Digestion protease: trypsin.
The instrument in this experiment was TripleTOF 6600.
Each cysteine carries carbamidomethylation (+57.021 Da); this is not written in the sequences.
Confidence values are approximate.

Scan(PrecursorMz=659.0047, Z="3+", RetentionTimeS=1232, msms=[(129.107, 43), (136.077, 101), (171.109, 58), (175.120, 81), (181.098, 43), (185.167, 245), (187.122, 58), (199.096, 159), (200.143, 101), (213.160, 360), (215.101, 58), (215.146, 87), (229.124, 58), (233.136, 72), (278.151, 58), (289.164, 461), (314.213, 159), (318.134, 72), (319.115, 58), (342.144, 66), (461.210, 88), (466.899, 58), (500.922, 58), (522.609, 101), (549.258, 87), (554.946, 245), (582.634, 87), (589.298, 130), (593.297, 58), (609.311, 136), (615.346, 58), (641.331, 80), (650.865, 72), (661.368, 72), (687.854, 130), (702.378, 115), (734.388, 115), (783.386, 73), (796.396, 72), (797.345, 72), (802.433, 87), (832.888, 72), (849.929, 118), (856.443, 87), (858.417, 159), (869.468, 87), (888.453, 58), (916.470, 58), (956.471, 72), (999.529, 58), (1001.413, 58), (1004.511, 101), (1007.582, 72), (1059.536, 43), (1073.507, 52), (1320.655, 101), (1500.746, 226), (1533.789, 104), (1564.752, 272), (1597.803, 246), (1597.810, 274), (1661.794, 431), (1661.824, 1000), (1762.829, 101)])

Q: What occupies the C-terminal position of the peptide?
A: Arginine, symbol R.

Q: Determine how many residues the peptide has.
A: Length: 18 residues.

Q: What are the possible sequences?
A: VLTPPM[Oxidation]GTVM[Oxidation]DVLKGDNR
Probability: 0.99

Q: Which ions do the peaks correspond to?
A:
175.120,y1
289.164,y2
461.210,y4
589.298,y5
702.378,y6
916.470,y8
1320.655,y12
1564.752,y14
1661.794,y15
1762.829,y16
213.160,b2
314.213,b3
1059.536,b10
1500.746,y14-CH4SO
1597.803,y15-CH4SO
185.167,a2